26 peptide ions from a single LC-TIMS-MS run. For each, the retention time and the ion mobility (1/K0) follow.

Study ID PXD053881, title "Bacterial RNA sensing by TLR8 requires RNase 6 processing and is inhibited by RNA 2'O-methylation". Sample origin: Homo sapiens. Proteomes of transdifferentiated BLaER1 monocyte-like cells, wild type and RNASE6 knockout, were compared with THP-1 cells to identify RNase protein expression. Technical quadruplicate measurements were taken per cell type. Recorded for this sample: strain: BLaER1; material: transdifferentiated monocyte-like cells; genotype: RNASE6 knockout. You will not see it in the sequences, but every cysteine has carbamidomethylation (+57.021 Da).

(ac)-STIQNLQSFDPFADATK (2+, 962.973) RT 89.7 min; 1/K0 = 1.145
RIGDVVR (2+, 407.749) RT 8.6 min; 1/K0 = 0.776
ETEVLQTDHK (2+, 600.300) RT 8.1 min; 1/K0 = 0.918
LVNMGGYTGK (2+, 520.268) RT 26.0 min; 1/K0 = 0.841
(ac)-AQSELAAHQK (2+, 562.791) RT 6.4 min; 1/K0 = 0.892
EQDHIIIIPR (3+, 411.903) RT 41.2 min; 1/K0 = 0.770
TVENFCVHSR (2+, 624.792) RT 14.6 min; 1/K0 = 0.923
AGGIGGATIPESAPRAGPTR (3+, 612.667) RT 65.8 min; 1/K0 = 0.857
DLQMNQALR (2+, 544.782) RT 35.4 min; 1/K0 = 0.869
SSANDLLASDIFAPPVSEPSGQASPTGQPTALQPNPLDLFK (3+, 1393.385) RT 93.7 min; 1/K0 = 1.197
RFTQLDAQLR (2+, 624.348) RT 31.8 min; 1/K0 = 0.965
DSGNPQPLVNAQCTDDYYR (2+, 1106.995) RT 50.7 min; 1/K0 = 1.212
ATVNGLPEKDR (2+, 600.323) RT 9.8 min; 1/K0 = 0.926
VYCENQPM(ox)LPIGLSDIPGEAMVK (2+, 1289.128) RT 84.5 min; 1/K0 = 1.332
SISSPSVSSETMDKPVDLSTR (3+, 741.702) RT 48.1 min; 1/K0 = 0.910
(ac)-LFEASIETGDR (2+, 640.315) RT 67.3 min; 1/K0 = 0.928
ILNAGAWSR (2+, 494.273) RT 36.0 min; 1/K0 = 0.853
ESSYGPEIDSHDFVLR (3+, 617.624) RT 62.0 min; 1/K0 = 0.824
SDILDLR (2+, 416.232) RT 46.8 min; 1/K0 = 0.783
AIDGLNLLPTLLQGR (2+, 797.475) RT 89.6 min; 1/K0 = 1.048
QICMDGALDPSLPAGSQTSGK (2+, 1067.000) RT 61.5 min; 1/K0 = 1.183
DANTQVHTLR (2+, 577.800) RT 8.8 min; 1/K0 = 0.915
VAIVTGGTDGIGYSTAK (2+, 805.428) RT 47.8 min; 1/K0 = 1.071
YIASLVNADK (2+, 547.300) RT 34.9 min; 1/K0 = 0.851
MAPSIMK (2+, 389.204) RT 19.3 min; 1/K0 = 0.755
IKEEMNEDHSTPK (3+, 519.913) RT 7.0 min; 1/K0 = 0.807